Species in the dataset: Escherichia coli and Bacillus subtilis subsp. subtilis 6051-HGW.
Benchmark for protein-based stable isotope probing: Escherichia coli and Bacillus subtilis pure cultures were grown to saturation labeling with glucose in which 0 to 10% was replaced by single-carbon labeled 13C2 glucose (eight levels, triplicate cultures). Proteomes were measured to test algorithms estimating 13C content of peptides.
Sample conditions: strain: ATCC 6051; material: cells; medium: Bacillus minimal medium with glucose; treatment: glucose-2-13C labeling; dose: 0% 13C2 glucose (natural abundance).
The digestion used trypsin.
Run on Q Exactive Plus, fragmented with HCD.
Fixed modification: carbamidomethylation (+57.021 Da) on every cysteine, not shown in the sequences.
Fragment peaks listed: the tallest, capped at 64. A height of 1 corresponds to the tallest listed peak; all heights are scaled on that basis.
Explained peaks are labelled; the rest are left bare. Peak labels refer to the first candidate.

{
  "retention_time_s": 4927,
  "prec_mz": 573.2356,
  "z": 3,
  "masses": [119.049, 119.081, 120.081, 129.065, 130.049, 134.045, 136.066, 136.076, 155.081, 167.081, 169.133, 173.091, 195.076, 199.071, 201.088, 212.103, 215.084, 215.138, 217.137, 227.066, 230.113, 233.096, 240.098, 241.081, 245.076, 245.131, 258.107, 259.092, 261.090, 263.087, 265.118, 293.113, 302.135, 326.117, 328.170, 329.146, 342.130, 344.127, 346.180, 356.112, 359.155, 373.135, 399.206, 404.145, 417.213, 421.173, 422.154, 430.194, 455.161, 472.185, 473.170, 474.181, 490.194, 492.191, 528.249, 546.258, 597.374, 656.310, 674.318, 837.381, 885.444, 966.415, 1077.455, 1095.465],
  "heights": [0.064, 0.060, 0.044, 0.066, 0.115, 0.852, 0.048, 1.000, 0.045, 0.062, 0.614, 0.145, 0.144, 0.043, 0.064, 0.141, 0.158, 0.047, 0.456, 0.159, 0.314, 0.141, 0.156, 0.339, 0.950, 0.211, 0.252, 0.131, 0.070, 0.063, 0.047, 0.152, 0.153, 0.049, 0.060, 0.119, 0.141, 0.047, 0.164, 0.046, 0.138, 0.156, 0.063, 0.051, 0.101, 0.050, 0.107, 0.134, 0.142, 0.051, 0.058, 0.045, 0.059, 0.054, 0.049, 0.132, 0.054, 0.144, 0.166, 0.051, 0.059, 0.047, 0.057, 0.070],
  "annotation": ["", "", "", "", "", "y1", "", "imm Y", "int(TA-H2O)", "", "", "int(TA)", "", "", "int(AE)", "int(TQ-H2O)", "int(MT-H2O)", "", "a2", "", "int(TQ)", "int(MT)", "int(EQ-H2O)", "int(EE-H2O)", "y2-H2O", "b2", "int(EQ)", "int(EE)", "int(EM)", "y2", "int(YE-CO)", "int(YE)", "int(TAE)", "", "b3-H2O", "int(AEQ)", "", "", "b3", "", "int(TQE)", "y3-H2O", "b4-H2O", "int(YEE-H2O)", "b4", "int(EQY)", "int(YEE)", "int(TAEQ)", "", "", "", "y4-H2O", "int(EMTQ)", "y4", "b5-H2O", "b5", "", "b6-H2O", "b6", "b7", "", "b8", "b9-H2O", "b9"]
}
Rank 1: LMTAEQYEEMTQED (prob. 99%)
Modifications: none | Formula: C70H108N16O30S2 | Mass error: -0.5 ppm | Intensity explained: 79% | Taxon: Bacillus subtilis | Measured neutral mass: 1716.685 Da